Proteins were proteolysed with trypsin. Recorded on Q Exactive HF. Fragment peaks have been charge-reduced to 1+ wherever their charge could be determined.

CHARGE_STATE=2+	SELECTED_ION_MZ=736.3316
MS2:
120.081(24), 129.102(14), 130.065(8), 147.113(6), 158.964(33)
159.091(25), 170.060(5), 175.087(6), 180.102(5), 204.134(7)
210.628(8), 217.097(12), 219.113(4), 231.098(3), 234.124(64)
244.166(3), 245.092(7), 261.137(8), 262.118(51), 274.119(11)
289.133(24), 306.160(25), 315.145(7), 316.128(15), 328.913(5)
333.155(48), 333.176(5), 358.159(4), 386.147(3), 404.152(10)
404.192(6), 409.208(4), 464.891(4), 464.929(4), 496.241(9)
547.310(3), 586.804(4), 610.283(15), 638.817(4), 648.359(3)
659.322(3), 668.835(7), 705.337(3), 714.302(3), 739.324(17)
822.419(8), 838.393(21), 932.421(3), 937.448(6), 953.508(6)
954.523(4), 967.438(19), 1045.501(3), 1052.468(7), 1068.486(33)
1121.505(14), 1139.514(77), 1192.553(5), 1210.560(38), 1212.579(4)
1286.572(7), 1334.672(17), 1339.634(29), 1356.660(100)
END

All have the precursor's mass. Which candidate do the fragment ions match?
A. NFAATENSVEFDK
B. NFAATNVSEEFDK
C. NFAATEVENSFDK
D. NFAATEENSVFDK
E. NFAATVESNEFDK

Select C (NFAATEVENSFDK). Matched fragment ions of the b and y series: 10 for A, 9 for B, 12 for C, 10 for D and 10 for E.

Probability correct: 90%
Labelled peaks: 1139.514 y10, 234.124 a2, 262.118 b2, 333.155 b3, 1068.486 y9, 120.081 immonium F, 838.393 y7, 967.438 y8, 739.324 y6, 610.283 y5, 316.128 b3-NH3, 129.102 y1-H2O, 1121.505 y10-H2O, 496.241 y4, 315.145 b3-H2O, 245.092 b2-NH3, 404.192 b4, 147.113 y1, 1192.553 y11-H2O, 219.113 int FA, 358.159 int EVE, 409.208 y3, 231.098 int TE